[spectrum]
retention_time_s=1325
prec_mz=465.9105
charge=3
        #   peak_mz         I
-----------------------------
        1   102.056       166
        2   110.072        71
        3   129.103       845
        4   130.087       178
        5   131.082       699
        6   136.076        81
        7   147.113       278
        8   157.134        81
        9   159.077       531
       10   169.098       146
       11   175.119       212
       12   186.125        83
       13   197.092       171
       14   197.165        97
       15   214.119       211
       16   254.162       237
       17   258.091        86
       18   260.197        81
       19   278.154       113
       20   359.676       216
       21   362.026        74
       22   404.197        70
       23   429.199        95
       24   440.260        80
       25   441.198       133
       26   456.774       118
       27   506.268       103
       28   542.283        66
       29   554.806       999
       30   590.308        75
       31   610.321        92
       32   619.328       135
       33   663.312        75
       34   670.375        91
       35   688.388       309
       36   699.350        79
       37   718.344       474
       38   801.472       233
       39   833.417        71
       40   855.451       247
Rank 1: SAEPRPPAGQMVR
Match confidence: 0.90
Modified residues: none | Monoisotopic mass: 1394.7089 Da | Matched intensity: 46% | Bonds covered: 5 of 12 | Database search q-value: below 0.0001 | Organism: Paracoccus denitrificans | Measured neutral mass: 1394.710 Da | Order not fixed by the main ion series: S1-A2, P4-R5, P6-A8, G9-V12
Peak assignments:
* 554.806 = y10^2+
* 131.082 = a2
* 159.077 = b2
* 855.451 = y8
* 254.162 = internal PR
* 359.676 = b7-NH3^2+
* 175.119 = y1
* 102.056 = Imm-E
* 169.098 = internal PA
* 619.328 = y11^2+
* 610.321 = y11-H2O^2+
* 590.308 = y5

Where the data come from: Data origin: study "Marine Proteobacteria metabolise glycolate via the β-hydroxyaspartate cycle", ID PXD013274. The material is from Paracoccus denitrificans PD1222. Experimental condition: strain: PD1222; material: cells; time: mid-exponential phase; extract: SDS lysate, tryptic peptides (SP3). Proteins were subjected to digestion with trypsin. The instrument in this experiment was Q Exactive.